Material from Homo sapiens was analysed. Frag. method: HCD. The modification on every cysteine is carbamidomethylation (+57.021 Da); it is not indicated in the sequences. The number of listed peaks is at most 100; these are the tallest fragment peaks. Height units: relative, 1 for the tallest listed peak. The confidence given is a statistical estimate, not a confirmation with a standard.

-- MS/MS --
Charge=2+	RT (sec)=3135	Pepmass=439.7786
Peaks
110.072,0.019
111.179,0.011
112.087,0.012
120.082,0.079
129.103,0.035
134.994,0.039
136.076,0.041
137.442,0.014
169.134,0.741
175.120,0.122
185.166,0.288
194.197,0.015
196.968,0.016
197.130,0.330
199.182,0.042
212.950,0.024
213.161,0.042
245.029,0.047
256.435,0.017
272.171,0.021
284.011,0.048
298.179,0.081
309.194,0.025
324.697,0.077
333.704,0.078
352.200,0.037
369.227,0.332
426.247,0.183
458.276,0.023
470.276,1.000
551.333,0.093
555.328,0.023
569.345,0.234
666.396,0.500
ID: VLPVTPPR
Probability: 99%
Not ruled out: none found
Molecular formula: C41H71N11O10; Calculated mass: 877.5385 Da; Mass error: +4.7 ppm; Explained intensity: 85%; Bond coverage: 6 of 7; Protein: Intercellular adhesion molecule 3 (ICAM3, P32942); Taxon: Homo sapiens; Observed mass: 877.543 Da
Peak identities:
470.276	y4
169.134	internal-PV-28
666.396	y6
369.227	y3
197.130	internal-PV
185.166	a2
569.345	y5
175.120	y1
551.333	y5-18
298.179	internal-PVT
333.704	y6^2
324.697	y6-18^2
213.161	b2
352.200	y3-17
272.171	y2
112.087	imm(R-17)